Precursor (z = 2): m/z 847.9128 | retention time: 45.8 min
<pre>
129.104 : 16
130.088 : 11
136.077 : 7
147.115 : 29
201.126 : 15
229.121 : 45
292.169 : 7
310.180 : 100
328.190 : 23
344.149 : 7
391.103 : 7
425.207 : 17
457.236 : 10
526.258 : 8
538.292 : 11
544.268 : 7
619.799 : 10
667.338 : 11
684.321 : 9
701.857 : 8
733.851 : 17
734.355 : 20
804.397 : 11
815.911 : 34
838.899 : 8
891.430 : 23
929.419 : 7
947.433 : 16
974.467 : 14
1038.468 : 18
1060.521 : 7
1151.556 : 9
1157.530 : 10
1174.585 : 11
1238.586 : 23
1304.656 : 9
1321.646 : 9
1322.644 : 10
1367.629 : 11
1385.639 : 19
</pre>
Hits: {"LDVESLM[+15.9949]SHELDYK": "confident"}
Formula: C73H115N17O27S
Calculated monoisotopic mass: 1693.7869 Da
Precursor mass error: +14.2 ppm
Cleavages seen: 11 of 13
From protein: Zinc-dependent alcohol dehydrogenase family protein (KII88_01880, A0AB35FY11)
Protein's organism: Leuconostoc gelidum
Explained peaks:
mz,ion
310.180,y2
229.121,b2
815.911,precursor-CH4SO++
147.115,y1
891.430,b8
1238.586,y10
328.190,b3
734.355,y12++ isotope
1385.639,b12
1038.468,y8
733.851,y12++
425.207,y3
129.104,y1-H2O
201.126,a2
974.467,y8-CH4SO
804.397,y6
1367.629,y11
130.088,y1-NH3
1174.585,y10-CH4SO
538.292,y4
667.338,y5
1157.530,b10
1322.644,b12-CH4SO isotope
619.799,y10++
457.236,b4
1151.556,y9
1321.646,b12-CH4SO
684.321,y11++
701.857,y12-CH4SO++
526.258,b5-H2O
838.899,precursor-H2O++
544.268,b5
136.077,immonium Y
292.169,y2-H2O
344.149,int DVE

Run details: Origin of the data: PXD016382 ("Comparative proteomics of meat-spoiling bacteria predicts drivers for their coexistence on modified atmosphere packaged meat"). Experimental condition: material: bacterial cells; medium: meat simulation medium; time: exponential growth phase. The enzyme used for digestion was trypsin. Acquisition: HCD on Q Exactive HF-X.